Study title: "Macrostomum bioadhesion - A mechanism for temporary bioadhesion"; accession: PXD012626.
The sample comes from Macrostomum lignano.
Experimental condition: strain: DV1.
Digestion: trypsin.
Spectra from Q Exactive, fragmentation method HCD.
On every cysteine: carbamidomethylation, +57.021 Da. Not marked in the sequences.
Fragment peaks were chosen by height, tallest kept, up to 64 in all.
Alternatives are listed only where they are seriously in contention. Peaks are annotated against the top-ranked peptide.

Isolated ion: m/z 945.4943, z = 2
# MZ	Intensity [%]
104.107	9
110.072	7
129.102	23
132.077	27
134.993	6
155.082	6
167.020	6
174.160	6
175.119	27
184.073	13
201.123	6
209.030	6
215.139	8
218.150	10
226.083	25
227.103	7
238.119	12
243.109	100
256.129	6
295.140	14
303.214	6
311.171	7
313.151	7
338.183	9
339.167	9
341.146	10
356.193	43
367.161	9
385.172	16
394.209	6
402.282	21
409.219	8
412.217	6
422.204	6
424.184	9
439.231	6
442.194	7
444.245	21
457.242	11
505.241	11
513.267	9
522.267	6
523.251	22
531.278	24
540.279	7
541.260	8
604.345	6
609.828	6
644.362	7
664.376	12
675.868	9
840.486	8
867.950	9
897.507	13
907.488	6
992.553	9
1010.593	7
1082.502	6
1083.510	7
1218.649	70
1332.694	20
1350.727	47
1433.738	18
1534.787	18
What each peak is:
mz,ion
175.119,y1
303.214,y2
402.282,y3
664.376,y5
992.553,y8
1218.649,y10
609.828,y10^2
1332.694,y11
1433.738,y12
1534.787,y13
243.109,b2
356.193,b3
457.242,b4
226.083,b2-NH3
338.183,b3-H2O
339.167,b3-NH3
439.231,b4-H2O
540.279,b5-H2O
541.260,b5-NH3
215.139,internal LT
227.103,internal PE
295.140,internal TNP-H2O
313.151,internal TNP
341.146,internal NPE
442.194,internal TNPE
Proposed sequence: NQLTTNPENTIFDVKR
Estimated confidence: 99%
PTMs: none | Molecular formula: C81H132N24O28 | Calculated mass: 1888.9643 Da | Error: +5.2 ppm | Share of listed intensity explained: 53% | Cleavages seen: 10 of 15 | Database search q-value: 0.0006 | Residues whose order the peaks leave open: N1-Q2, P7-E8, N9-I11, F12-D13
Apparently also in the isolation window: VGPGTEPGADLGPVISPEAK [z=2] - y2 218.150, b4 311.171, b5 412.217, y4 444.245, y5 531.278, y6 644.362, y8 840.486, y9 897.507, y10 1010.593, y14 1350.727